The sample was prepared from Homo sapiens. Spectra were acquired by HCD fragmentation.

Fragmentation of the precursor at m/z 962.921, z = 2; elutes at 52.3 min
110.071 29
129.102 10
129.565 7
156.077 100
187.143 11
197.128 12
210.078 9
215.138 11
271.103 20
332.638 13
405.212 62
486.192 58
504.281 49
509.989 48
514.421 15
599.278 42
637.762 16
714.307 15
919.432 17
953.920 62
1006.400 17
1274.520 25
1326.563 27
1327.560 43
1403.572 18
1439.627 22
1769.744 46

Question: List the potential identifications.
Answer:
1. [Gln->pyro-Glu]-QPLTVEHMYEDISQDH, 99%

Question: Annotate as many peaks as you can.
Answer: 156.08 = y1, 953.92 = prec-H2O++, 405.21 = b4-H2O, 486.19 = y4, 504.28 = b5-H2O, 1769.74 = b15, 1327.56 = b11 isotope, 599.28 = y5, 110.07 = Imm-H, 1326.56 = b11, 1274.52 = y10, 1439.63 = b12, 271.10 = y2, 1403.57 = y11, 1006.40 = y8, 919.43 = b8, 637.76 = y10++, 714.31 = y6, 197.13 = int LT-H2O, 215.14 = int LT, 187.14 = int LT-CO

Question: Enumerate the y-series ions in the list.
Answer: y1, y2, y4, y5, y6, y8, y10 and y11.

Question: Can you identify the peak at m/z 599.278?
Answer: That peak, m/z 599.278, is y5: the last 5 residues (ISQDH), charge 1+.

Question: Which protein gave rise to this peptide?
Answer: Ubiquitin-like-conjugating enzyme ATG3 (ATG3, Q9NT62), residues 225 to 240.

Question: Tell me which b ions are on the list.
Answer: b8, b11, b12 and b15.